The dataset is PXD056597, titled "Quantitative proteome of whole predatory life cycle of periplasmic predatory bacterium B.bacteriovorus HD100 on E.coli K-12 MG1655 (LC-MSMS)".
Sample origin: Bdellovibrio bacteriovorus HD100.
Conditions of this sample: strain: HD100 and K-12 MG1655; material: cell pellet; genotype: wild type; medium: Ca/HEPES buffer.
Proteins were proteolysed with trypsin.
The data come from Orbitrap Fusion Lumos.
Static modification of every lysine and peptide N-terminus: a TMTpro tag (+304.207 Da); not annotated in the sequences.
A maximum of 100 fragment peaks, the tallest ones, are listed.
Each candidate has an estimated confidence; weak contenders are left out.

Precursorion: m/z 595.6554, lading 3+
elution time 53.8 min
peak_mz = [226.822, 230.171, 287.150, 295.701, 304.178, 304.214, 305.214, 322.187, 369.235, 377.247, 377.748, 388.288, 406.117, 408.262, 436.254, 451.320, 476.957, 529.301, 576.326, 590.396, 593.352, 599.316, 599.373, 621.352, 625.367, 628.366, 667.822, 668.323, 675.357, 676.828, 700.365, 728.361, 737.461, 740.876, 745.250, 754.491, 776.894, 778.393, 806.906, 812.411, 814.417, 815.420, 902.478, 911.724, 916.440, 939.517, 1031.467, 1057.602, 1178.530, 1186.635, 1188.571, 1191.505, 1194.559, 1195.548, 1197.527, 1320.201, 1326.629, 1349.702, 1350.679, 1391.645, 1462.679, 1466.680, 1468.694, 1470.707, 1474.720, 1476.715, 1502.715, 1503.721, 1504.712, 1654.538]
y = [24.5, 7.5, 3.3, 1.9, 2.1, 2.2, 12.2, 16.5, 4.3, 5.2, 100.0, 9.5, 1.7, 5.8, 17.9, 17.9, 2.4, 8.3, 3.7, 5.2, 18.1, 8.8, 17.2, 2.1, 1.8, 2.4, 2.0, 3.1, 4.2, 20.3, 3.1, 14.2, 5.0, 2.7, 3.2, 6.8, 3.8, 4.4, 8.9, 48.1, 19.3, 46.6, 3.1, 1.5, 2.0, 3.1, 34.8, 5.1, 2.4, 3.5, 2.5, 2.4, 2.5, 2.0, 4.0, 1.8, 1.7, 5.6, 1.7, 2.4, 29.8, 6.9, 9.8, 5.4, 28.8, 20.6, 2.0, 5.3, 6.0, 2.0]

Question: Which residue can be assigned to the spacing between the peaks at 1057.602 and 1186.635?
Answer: It works out to 129.033, which fits glutamate (E) (residue mass 129.043).

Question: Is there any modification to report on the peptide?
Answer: No, there is none to report.

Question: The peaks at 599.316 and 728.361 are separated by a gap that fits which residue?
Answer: The peaks are 129.045 apart, matching glutamate (E) with residue mass 129.043.

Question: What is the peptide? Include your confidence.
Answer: MYETSDFRK
Match confidence: near certain

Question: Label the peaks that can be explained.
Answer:
y1 +K: 451.320
y2^2 +R: 304.214
y3 +F: 754.491
y3^2: 377.748
y6 +TSD: 1057.602
y6^2: 529.301
y7 +E: 1186.635
y8 +Y: 1349.702
y8^2: 675.357
b1 +M: 436.254
b2 +Y: 599.316
b3 +E: 728.361
b5 +TS: 916.440
b6 +D: 1031.467
b7 +F: 1178.530
b8^2 +R: 667.822
y2-NH3: 590.396
y2-NH3^2: 295.701
y3-NH3: 737.461
y3-NH3^2: 369.235
y5-NH3: 939.517
a1: 408.262
a3: 700.365
whole tag: 305.214
b8^2 M+1: 668.323

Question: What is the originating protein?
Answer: Elongation factor P (efp, Q6MKB4), residues 1 to 9.